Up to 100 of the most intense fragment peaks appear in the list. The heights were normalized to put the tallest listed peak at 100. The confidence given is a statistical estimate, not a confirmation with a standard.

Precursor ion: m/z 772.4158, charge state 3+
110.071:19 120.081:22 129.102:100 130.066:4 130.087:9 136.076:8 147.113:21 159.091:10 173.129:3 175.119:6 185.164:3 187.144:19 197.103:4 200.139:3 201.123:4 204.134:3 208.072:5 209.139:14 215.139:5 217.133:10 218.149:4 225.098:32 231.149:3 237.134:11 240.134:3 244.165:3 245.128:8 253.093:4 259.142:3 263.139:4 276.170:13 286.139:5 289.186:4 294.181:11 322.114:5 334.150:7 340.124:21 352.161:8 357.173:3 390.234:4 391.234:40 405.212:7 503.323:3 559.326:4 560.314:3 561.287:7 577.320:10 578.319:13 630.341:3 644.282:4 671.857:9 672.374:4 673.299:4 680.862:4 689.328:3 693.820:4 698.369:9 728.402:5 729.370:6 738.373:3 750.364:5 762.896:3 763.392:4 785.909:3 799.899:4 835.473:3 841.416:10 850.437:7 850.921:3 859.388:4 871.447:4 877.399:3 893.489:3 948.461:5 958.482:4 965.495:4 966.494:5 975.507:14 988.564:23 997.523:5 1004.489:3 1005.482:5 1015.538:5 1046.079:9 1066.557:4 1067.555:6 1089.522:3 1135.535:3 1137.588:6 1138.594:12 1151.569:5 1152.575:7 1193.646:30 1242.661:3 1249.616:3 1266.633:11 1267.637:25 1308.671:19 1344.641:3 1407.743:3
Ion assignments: 110.071 imm. H, 129.102 y1-H2O, 130.087 y1-NH3, 147.113 y1, 197.103 a2, 200.139 y2-H2O, 201.123 y2-NH3, 218.149 y2, 225.098 b2, 289.186 y3, 322.114 b3-H2O, 340.124 b3, 352.161 internal-HDV, 390.234 y4, 503.323 y5, 644.282 b11²⁺, 693.820 b12²⁺, 750.364 b13²⁺, 799.899 b14²⁺, 841.416 b15-H2O²⁺, 988.564 y18²⁺, 1046.079 y19²⁺
Shortlist:
  SHDPEEAIRHDVIVTIITAAK (prob. 99%)
Modifications: none; Mass error: -1.1 ppm; Explained intensity: 35%; Bonds covered: 11 of 20; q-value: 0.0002; Protein: Sister chromatid cohesion protein PDS5 homolog A (Pds5a, Q6A026); Location: 368-388; Neutral mass: 2314.226 Da

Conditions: Material from Mus musculus was analysed. Peptides were produced with trypsin as the protease. MS instrument: Orbitrap Exploris 480 | fragmentation: HCD.